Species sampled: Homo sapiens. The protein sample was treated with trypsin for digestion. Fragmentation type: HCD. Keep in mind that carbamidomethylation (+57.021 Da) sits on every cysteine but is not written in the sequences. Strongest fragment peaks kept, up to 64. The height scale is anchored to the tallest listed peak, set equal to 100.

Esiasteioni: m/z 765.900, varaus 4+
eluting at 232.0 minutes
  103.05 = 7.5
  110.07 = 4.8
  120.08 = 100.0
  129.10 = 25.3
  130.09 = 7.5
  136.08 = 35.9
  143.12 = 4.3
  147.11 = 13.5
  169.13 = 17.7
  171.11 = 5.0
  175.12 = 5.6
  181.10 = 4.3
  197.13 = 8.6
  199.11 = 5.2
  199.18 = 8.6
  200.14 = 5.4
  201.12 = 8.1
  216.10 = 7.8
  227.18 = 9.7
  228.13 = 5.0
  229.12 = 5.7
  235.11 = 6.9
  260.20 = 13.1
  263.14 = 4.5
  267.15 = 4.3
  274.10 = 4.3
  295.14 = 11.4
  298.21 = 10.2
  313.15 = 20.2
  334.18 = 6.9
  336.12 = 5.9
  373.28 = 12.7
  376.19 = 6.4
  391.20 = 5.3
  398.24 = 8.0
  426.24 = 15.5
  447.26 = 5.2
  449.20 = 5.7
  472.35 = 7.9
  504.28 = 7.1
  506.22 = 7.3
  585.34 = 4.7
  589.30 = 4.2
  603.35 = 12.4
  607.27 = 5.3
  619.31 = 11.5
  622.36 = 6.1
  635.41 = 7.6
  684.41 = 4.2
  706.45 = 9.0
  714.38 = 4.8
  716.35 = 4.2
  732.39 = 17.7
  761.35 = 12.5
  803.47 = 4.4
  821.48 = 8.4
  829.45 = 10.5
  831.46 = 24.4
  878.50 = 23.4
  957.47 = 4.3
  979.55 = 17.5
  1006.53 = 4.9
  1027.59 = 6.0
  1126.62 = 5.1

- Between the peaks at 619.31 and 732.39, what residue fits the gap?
  The spacing of 113.08 matches leucine or isoleucine (L/I), whose residue mass is 113.08.

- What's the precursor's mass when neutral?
  Mass (neutral) 3059.571 Da, computed as (m/z − 1.00728) × 4.

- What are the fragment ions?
  y1	147.11
y2	260.20
y3	373.28
y4	472.35
y5	635.41
y6	706.45
y7	821.48
y8	878.50
y9	979.55
y10	1126.62
b2	229.12
b4	504.28
b5	619.31
b6	732.39
b7	831.46
b9	1027.59
y1-H2O	129.10
y1-NH3	130.09
y7-H2O	803.47
b6-H2O	714.38
a2	201.12
int(VP-CO)	169.13
int(PT-CO)	171.11
int(PT-H2O)	181.10
int(VP)	197.13
int(PT)	199.11
int(IL-CO)	199.18
int(NL-CO)	200.14
int(TN)	216.10
int(IL)	227.18
int(NL)	228.13
int(AY)	235.11
int(YV)	263.14
int(TGD)	274.10
int(PTN-H2O)	295.14
int(PTN)	313.15
int(LYG)	334.18
int(YGD)	336.12
int(FDL)	376.19
int(KFD)	391.20
int(PTNL)	426.24
int(LYGD)	449.20
int(PTNLY)	589.30
int(PVPTNL)	622.36
immonium F	120.08
immonium Y	136.08

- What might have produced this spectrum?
  VEKFDLVPVPTNLYGDFFTGDAYVILK
Match probability: 0.90

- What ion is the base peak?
  That's immonium F at m/z 120.08, in other words the immonium ion of phenylalanine.

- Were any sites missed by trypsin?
  1 missed: after K3.

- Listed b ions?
  b2, b4, b5, b6, b7 and b9.

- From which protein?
  Gelsolin (GSN, P06396), residues 73 to 99.